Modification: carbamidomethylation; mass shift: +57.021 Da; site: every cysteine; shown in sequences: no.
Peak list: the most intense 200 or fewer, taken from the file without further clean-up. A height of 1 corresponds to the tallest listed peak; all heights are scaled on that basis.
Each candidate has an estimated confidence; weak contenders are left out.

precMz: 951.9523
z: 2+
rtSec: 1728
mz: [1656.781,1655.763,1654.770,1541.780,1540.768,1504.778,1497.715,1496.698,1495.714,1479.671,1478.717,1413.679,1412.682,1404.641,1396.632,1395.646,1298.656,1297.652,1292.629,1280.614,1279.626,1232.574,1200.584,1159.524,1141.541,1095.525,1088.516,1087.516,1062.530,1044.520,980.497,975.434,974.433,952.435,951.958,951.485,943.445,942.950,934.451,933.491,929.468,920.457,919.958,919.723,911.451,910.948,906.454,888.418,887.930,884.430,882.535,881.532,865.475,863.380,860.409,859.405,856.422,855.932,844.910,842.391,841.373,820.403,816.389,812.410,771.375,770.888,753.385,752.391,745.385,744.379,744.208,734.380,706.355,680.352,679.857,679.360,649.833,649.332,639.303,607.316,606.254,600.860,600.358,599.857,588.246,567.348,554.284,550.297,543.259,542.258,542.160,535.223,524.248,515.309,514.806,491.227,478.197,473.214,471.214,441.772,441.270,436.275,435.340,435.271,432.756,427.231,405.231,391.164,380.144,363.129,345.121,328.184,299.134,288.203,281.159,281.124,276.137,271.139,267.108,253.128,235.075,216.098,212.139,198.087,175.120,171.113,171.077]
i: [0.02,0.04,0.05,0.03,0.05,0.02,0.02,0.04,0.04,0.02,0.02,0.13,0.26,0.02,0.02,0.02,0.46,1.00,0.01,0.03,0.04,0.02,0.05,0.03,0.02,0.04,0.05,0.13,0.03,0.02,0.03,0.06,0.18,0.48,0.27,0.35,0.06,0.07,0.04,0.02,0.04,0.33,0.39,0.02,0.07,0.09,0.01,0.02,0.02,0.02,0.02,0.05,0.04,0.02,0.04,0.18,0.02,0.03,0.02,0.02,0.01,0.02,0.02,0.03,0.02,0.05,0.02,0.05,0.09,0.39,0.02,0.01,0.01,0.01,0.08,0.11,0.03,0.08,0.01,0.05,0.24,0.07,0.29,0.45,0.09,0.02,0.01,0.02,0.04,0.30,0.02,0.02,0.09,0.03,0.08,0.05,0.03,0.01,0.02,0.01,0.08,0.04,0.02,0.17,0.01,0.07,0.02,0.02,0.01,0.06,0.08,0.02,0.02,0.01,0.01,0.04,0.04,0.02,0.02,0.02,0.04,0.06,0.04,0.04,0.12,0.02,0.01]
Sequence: AGSM(ox)KDPLLDDHGDFIR
How sure: almost certain, 99%
Mods: oxidation on M4
Molecular formula: C81H127N23O28S
Precursor mass error: -2.2 ppm
Matched intensity: 65%
Bonds covered: 15 of 16
Observed mass: 1901.890 Da
Order taken from the database: A1-G2
Interpreted peaks: 175.120: y1, 198.087: b3-H2O, 216.098: b3, 235.075: internal SM(ox), 276.137: internal M(ox)K, 288.203: y2, 299.134: b4-CH4SO, 345.121: b4-H2O, 363.129: b4, 391.164: internal M(ox)KD, 427.231: b5-CH4SO, 435.271: y3, 436.275: y3 iso1, 473.214: b5-H2O, 478.197: internal SM(ox)KD, 491.227: b5, 542.258: b6-CH4SO, 543.259: b6-CH4SO iso1, 550.297: y4, 554.284: internal PLLDD, 588.246: b6-H2O, 606.254: b6, 607.316: y5, 649.332: y11(2+), 649.833: y11(2+) iso1, 744.379: y6, 745.385: y6 iso1, 752.391: b8-CH4SO, 770.888: y13(2+), 816.389: b8, 842.391: y7-NH3, 859.405: y7, 860.409: y7 iso1, 865.475: b9-CH4SO, 887.930: y15(2+), 919.958: parent-CH4SO(2+), 920.457: parent-CH4SO(2+) iso1, 929.468: b9, 942.950: parent-H2O(2+), 943.445: parent-H2O(2+) iso1, 951.958: parent(2+), 974.433: y8, 975.434: y8 iso1, 1044.520: b10, 1087.516: y9, 1088.516: y9 iso1, 1095.525: b11-CH4SO, 1159.524: b11, 1200.584: y10, 1279.626: y11-H2O, 1280.614: y11-NH3, 1297.652: y11, 1298.656: y11 iso1, 1395.646: y12-NH3, 1404.641: b14-CH4SO, 1412.682: y12, 1413.679: y12 iso1, 1540.768: y13, 1541.780: y13 iso1

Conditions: Source organism: Homo sapiens. Experimental condition: strain: HEK293T; material: cells; genotype: overexpression of GFP-USF2; treatment: GFP-Trap pull-down (bait GFP-USF2); extract: GFP-Trap eluate. Proteolysis: trypsin. Instrument: Orbitrap Exploris 240 (fragmentation by HCD).